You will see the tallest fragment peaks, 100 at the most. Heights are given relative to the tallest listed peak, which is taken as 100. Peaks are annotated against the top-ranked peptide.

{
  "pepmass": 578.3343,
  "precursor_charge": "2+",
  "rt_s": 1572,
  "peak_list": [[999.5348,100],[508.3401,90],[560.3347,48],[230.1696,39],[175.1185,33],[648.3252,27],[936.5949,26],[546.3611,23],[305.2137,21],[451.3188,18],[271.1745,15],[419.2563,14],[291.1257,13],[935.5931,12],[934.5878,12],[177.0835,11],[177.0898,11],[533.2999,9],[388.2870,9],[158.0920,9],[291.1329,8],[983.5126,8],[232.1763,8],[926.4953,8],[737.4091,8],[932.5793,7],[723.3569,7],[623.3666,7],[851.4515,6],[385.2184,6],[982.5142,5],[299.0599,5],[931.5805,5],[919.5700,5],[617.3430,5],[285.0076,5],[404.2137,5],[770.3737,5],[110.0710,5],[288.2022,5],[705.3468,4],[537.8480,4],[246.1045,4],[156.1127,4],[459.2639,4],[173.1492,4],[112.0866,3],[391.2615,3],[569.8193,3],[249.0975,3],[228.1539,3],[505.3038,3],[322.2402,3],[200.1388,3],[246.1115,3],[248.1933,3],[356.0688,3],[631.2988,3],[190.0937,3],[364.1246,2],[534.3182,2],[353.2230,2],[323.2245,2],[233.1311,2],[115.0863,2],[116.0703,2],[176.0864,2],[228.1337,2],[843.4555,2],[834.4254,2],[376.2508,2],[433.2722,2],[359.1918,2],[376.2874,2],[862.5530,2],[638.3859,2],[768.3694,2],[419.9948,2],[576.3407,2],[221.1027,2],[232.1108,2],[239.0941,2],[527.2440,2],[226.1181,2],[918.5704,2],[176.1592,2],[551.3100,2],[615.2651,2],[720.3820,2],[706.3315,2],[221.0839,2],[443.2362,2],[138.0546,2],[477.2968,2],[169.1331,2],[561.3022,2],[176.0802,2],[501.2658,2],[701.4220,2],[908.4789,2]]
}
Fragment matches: y1 = 451.3188, y2 = 508.3401, y3 = 623.3666, y5 = 737.4091, b2 = 419.2563, b4 = 533.2999, b5 = 648.3252, b6 = 705.3468, y5-NH3 = 720.3820, a2 = 391.2615, a4 = 505.3038, prec-NH3^2 = 569.8193, cleaved tag = 305.2137
Putative peptide: (tmtpro)-GGGGDGK(tmtpro)
Confidence: medium
Neutral mass: 1154.654 Da

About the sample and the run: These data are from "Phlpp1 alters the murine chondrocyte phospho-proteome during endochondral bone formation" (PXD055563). The sample analysed here came from Mus musculus. Sample details: material: chondrocytes; extract: total protein (unenriched); fraction: 12. Digestion: trypsin. Instrument used: Orbitrap Fusion Lumos.